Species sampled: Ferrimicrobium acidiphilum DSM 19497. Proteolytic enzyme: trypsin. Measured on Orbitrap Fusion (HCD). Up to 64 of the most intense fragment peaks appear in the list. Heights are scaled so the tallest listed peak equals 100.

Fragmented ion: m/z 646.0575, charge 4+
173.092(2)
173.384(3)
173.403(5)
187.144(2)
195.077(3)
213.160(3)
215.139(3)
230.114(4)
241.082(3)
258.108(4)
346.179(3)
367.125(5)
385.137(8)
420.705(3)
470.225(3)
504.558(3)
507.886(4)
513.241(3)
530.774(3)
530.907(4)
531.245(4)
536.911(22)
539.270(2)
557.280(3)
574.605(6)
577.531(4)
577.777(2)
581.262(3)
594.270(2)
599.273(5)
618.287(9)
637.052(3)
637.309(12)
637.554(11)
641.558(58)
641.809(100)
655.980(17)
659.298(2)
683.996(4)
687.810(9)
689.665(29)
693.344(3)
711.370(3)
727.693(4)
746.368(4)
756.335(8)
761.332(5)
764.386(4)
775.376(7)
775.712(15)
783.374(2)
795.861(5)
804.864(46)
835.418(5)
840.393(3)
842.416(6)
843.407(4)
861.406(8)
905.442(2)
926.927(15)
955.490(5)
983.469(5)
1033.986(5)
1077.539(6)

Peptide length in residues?
Residue count: 24.

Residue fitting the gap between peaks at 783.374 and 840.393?
Subtraction gives 57.019, which matches the residue mass of glycine (G) (57.021).

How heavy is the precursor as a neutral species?
Neutral mass: 2580.201 Da; formula: (m/z − 1.00728) × 4.

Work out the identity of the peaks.
641.81 = parent-NH3++++ | 641.56 = parent-H2O++++ | 804.86 = y15++ | 689.67 = y19+++ | 536.91 = y15+++ | 655.98 = y18+++ | 775.71 = y22+++ iso1 | 926.93 = y17++ | 618.29 = y17+++ | 687.81 = y13++ | 861.41 = y16++ | 756.34 = y14++ | 385.14 = b4-NH3 | 775.38 = y22+++ | 574.61 = y16+++ | 842.42 = b8-H2O | 1033.99 = y19++ | 955.49 = b9-H2O | 599.27 = b6-NH3 | 795.86 = y15-H2O++ | 983.47 = y18++ | 230.11 = a2 | 746.37 = y21+++ | 258.11 = b2 | 346.18 = TLM internal | 557.28 = y5 | 504.56 = y14+++ | 840.39 = y8 | 420.71 = y8++ | 513.24 = y10++ | 711.37 = b7-H2O | 241.08 = b2-NH3 | 215.14 = LT internal | 539.27 = y5-H2O | 187.14 = LT-CO internal | 783.37 = y7 | 659.30 = y12++

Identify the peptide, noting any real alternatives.
1. QESGLTLMLPHGYEGQGPEHSSAR, high
Likely co-fragmented peptide: VLELAAVTDSSGK (2+), giving 213.16 = b2 | 594.27 = y6 | 693.34 = y7 | 835.42 = y9 | 1077.54 = y11